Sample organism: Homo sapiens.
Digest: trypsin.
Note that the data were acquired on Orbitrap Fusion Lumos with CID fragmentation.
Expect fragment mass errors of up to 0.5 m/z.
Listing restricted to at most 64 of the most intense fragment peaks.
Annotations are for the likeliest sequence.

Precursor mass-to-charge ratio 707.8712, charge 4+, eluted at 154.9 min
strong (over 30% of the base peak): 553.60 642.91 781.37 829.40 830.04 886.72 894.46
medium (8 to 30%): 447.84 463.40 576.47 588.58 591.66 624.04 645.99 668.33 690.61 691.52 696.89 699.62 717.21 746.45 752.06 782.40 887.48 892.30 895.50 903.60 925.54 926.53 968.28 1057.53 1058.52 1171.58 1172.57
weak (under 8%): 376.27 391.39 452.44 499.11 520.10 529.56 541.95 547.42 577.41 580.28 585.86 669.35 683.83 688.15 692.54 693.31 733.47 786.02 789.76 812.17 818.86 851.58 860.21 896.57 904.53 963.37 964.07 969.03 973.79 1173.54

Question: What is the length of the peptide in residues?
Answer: It has 19 residues.

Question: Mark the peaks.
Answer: 376.27 = y1, 447.84 = b5^2, 463.40 = y2 or y6^2, 553.60 = y12^3, 576.47 = y3, 577.41 = y3 isotope, 588.58 = y8^2, 591.66 = y13^3, 624.04 = y9^2, 645.99 = y14^3, 668.33 = b3, 669.35 = b3 isotope, 717.21 = y10^2, 752.06 = b16^3, 781.37 = b4, 782.40 = b4 isotope, 829.40 = y12^2, 886.72 = y13^2, 894.46 = b5, 895.50 = b5 isotope, 925.54 = y6, 926.53 = y6 isotope, 968.28 = y14^2, 1057.53 = b6, 1058.52 = b6 isotope, 1171.58 = b7, 1172.57 = b7 isotope

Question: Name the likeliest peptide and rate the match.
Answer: [+229.1629]-DYC[+57.0215]ILYNPQWAHLPHDLSK[+229.1629], high